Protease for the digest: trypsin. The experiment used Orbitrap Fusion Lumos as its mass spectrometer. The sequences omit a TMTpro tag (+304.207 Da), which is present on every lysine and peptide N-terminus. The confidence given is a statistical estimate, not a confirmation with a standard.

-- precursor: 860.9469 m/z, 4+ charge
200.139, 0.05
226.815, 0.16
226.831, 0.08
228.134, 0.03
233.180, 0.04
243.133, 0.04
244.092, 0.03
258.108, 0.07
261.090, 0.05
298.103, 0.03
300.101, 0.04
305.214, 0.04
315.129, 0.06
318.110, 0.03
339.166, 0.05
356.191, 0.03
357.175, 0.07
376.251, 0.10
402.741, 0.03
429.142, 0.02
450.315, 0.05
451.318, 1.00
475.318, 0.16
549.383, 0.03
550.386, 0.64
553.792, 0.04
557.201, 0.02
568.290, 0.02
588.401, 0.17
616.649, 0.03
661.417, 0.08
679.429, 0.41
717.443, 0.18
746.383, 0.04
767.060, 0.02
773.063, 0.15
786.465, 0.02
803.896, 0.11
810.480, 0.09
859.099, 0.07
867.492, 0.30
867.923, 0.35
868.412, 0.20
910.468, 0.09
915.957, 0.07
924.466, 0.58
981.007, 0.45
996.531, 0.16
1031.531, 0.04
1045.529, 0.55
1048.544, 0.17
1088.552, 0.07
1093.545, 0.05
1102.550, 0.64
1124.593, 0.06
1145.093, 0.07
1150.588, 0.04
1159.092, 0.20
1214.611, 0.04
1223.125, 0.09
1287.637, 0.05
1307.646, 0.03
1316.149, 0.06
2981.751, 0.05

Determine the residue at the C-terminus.
The residue is lysine (K).

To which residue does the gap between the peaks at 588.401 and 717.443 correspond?
Subtraction gives 129.042, which matches the residue mass of glutamate (E) (129.043).

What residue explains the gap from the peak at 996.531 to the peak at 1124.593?
The spacing comes out at 128.062. That corresponds to glutamine (Q), residue mass 128.059.

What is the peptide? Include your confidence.
  AVIESEN[Deamidated]SAERDQLLENLQEGMEVK (confident)

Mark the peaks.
[(451.318, "y1 +K"), (550.386, "y2 +V"), (679.429, "y3 +E"), (867.492, "y5 +GM"), (996.531, "y6 +E"), (1124.593, "y7 +Q"), (376.251, "b1 +A"), (475.318, "b2 +V"), (588.401, "b3 +I"), (717.443, "b4 +E"), (1048.544, "b7 +SEN[Deamidated]"), (746.383, "b11^2"), (803.896, "b12^2 +D"), (867.923, "b13^2 +Q"), (924.466, "b14^2 +L"), (981.007, "b15^2 +L"), (1045.529, "b16^2 +E"), (1102.550, "b17^2 +N"), (1159.092, "b18^2 +L"), (1223.125, "b19^2 +Q"), (1287.637, "b20^2 +E"), (1316.149, "b21^2 +G"), (661.417, "y3-H2O"), (553.792, "y7-H2O^2"), (1145.093, "y17-NH3^2"), (786.465, "b5-H2O"), (915.957, "b14-NH3^2"), (1093.545, "b17-H2O^2"), (1150.588, "b18-NH3^2"), (1214.611, "b19-NH3^2"), (1307.646, "b21-NH3^2"), (200.139, "internal NL-CO"), (228.134, "internal NL"), (243.133, "internal IE"), (244.092, "internal DQ"), (258.108, "internal QE"), (261.090, "internal ME"), (300.101, "internal EGM-H2O"), (315.129, "internal QEG"), (318.110, "internal EGM"), (356.191, "internal NLQ"), (357.175, "internal DQL"), (305.214, "tag ion")]

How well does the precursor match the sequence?
Error in ppm: -1.5 (calculated m/z 860.9482).

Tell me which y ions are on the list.
y1, y2, y3, y5, y6 and y7.

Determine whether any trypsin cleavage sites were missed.
Missed cleavage count: 1; located after R11.